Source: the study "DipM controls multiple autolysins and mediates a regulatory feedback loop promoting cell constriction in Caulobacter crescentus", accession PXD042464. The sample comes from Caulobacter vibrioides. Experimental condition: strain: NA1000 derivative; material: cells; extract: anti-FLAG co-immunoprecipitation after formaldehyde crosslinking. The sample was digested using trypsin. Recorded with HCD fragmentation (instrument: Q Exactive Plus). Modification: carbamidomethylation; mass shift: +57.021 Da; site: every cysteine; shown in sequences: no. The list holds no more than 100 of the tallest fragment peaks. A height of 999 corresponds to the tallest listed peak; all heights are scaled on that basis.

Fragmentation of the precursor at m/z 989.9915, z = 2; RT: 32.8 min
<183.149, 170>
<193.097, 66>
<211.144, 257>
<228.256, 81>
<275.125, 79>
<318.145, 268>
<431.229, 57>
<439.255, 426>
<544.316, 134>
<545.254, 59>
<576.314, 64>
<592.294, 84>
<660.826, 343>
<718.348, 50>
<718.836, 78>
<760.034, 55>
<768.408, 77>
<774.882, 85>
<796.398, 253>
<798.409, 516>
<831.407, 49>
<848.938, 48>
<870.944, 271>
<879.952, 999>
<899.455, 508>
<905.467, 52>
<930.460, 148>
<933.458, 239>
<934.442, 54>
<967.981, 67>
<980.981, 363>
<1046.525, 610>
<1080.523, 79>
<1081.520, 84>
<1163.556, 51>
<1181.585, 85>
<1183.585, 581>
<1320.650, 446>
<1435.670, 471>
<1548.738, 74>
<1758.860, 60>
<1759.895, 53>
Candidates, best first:
#1 GYPLLDHHFTPRPGAAET (0.99)
PTMs: none | Precursor error: -0.6 ppm | From protein: Soluble lytic murein transglycosylase SdpA (sdpA, A0A0H3C7P1) | Termini: one end was not made by the enzyme | Order not fixed by the main ion series: G1-Y2, P11-R12, P13-E17
Explained peaks: y6 at 545.254, y8 at 798.409, y9 at 899.455, y10 at 1046.525, y11 at 1183.585, y11^2+ at 592.294, y12 at 1320.650, y12^2+ at 660.826, y13 at 1435.670, y13^2+ at 718.348, y14 at 1548.738, y14^2+ at 774.882, y16^2+ at 879.952, b3 at 318.145, b4 at 431.229, b5 at 544.316, b7 at 796.398, b8 at 933.458, b9 at 1080.523, b10 at 1181.585, b17^2+ at 930.460, y16-H2O^2+ at 870.944, b10-H2O at 1163.556, a2 at 193.097, a7 at 768.408, a8 at 905.467, precursor-H2O^2+ at 980.981, int PL-CO at 183.149, int PL at 211.144, int HH at 275.125, int PLLD at 439.255, int PLLDH at 576.314, b9 13C at 1081.520